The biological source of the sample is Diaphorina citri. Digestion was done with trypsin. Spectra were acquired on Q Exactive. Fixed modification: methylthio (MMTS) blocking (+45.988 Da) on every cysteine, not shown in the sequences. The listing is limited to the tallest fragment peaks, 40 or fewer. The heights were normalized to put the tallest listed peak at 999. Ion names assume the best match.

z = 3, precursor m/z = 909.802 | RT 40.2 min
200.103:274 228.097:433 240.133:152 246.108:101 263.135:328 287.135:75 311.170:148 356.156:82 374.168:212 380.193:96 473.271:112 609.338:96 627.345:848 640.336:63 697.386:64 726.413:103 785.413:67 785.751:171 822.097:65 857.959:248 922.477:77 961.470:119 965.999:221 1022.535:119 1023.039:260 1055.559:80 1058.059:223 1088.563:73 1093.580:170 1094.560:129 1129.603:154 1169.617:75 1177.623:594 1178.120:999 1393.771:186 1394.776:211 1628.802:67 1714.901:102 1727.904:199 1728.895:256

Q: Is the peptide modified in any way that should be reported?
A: No modification to report.

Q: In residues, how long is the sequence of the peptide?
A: Length: 27 residues.

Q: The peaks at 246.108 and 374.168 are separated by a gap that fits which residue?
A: Gap of 128.060 observed, consistent with residue mass 128.059 for glutamine (Q).

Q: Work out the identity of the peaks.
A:
| m/z | ion |
|---|---|
| 1178.120 | y23++ iso1 |
| 627.345 | y6 |
| 1177.623 | y23++ |
| 228.097 | b3-H2O |
| 200.103 | AQ internal |
| 1023.039 | y19++ iso1 |
| 857.959 | y16++ |
| 1058.059 | y20++ |
| 965.999 | y18++ |
| 374.168 | b4 |
| 1394.776 | y13 iso1 |
| 1393.771 | y13 |
| 1093.580 | y21++ |
| 240.133 | PAA internal |
| 311.170 | PAAA internal |
| 1022.535 | y19++ |
| 473.271 | y4 |
| 726.413 | y7 |
| 1714.901 | y16 |
| 246.108 | b3 |
| 380.193 | PGPQ internal |
| 609.338 | y6-H2O |
| 356.156 | b4-H2O |
| 1055.559 | y10 |
| 922.477 | y17++ |
| 287.135 | SAQ internal |
| 697.386 | y13++ |
| 640.336 | y12-NH3++ |

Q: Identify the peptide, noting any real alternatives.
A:
- SSAQPAAALSEPSHPQLVTEVPGPQTK (0.99)